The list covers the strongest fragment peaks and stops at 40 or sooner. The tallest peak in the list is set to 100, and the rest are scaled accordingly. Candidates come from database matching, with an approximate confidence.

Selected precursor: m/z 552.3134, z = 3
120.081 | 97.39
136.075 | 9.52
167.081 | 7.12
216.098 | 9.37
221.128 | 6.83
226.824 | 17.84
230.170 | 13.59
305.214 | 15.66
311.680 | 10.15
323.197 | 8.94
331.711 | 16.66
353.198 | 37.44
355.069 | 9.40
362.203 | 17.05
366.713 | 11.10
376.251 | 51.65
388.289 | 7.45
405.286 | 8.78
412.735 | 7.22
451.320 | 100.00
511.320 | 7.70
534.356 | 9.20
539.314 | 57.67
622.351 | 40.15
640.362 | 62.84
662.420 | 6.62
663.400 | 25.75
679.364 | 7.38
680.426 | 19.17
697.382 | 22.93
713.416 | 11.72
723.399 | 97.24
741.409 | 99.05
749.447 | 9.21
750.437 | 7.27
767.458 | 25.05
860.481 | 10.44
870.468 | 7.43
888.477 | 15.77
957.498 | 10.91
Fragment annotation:
immonium F	120.081
immonium Y	136.075
int SQ	216.098
cleaved tag	305.214
y3-H2O++	331.711
b1	376.251
y1	451.320
a2	511.320
y2-H2O	534.356
b2	539.314
b3-H2O	622.351
b3	640.362
y3-H2O	662.420
y3-NH3	663.400
y3	680.426
a4	713.416
b4-H2O	723.399
b4	741.409
y4-H2O	749.447
y4-NH3	750.437
y4	767.458
a5	860.481
b5-H2O	870.468
b5	888.477
b6-H2O	957.498
Top hit: [TMTpro]-AYTTFSQTK[TMTpro] [high, 99%]
Mods: a TMTpro tag on the N-terminus and a TMTpro tag on K9
Elemental formula: C63[13C]14H121N13[15N]4O22
Monoisotopic mass: 1653.9223 Da
Precursor error: -2.4 ppm
Matched intensity: 81%
Backbone bonds with an ion: 7 of 8
Precursor neutral mass: 1653.918 Da
Order not fixed by the main ion series: Q7-T8

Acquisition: Protease for the digest: trypsin. Mass spectrometer: Orbitrap Fusion Lumos.